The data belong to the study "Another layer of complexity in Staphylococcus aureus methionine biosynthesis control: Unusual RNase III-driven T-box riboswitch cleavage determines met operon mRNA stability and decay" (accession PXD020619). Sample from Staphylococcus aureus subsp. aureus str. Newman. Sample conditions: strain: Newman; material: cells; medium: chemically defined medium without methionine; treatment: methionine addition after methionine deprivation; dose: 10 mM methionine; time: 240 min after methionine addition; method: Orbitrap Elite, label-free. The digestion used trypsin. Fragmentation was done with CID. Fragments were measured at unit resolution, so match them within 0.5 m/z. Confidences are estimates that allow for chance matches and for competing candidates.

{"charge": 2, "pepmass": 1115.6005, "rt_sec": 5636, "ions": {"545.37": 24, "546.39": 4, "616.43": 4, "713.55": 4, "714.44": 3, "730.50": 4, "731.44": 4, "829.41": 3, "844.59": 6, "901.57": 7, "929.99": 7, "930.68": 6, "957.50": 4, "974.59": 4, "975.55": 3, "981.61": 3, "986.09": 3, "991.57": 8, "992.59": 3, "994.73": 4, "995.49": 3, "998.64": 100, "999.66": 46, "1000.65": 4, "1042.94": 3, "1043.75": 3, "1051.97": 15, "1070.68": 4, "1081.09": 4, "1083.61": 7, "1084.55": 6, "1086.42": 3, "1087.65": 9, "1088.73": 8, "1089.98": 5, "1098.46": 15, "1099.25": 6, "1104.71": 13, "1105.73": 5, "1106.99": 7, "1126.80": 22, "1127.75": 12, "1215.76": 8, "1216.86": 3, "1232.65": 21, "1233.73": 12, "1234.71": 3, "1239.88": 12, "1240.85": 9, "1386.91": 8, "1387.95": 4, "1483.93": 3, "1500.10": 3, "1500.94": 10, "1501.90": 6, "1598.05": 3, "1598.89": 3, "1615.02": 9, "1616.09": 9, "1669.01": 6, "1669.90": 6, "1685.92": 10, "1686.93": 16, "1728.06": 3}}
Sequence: KNEMINNFIKPGLADLAVSR, very strong
Modifications: none
Elemental formula: C98H164N28O29S
Precursor mass error: -3.4 ppm
Matched intensity: 78%
Bonds covered: 12 of 19
Protein: Methionine--tRNA ligase (metG, P67578)
Protein positions: 198-217
Species: Staphylococcus aureus
Neutral mass: 2229.186 Da
Order not shown by the fragments: E3-M4, G12-L13, A14-D15, L16-R20
Explained peaks: 545.37 is y5, 546.39 is y5+i, 616.43 is b5, 730.50 is b6, 731.44 is y7, 901.57 is y9, 974.59 is b8-NH3, 975.55 is b8-NH3+i, 981.61 is y10-NH3, 991.57 is b8, 992.59 is b8+i, 994.73 is y18²⁺, 998.64 is y10, 999.66 is y10+i, 1051.97 is y19²⁺, 1087.65 is b9-NH3, 1088.73 is b9-NH3+i, 1104.71 is b9, 1105.73 is b9+i, 1126.80 is y11, 1127.75 is y11+i, 1215.76 is b10-NH3, 1216.86 is b10-NH3+i, 1232.65 is b10, 1233.73 is b10+i, 1239.88 is y12, 1240.85 is y12+i, 1386.91 is y13, 1387.95 is y13+i, 1483.93 is y14-NH3, 1500.94 is y14, 1501.90 is y14+i, 1598.05 is y15-NH3, 1598.89 is y15-NH3+i, 1615.02 is y15, 1616.09 is y15+i, 1669.01 is b15-NH3, 1669.90 is b15-NH3+i, 1685.92 is b15, 1728.06 is y16